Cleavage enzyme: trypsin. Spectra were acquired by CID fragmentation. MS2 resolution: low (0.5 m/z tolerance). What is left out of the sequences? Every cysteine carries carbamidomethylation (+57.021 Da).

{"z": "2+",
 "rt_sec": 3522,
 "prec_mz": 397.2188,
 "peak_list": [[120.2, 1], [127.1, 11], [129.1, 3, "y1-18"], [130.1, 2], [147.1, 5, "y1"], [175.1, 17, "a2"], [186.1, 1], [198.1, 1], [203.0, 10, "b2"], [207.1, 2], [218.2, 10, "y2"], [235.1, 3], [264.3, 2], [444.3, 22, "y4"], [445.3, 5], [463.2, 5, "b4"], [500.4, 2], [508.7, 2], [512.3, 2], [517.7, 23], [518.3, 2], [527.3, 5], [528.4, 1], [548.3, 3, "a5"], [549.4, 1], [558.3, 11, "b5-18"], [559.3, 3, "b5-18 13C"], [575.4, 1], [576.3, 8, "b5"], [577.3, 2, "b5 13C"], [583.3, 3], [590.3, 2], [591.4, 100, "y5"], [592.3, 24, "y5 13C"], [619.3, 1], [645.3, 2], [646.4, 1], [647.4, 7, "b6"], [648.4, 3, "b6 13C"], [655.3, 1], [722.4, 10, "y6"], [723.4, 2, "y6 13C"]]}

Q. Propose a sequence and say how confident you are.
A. AMM[Oxidation]LLAK
Reliability: near certain

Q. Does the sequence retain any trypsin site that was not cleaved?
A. Zero missed sites.

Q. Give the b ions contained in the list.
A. b2, b4, b5 and b6.

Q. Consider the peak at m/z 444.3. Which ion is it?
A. m/z 444.3 is due to y4, that is, the last 4 residues (LLAK), charge 1+.

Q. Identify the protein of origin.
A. Citrate synthase (B9G79_06715, A0A1Z3N722, Bdellovibrio bacteriovorus), residues 136 to 142.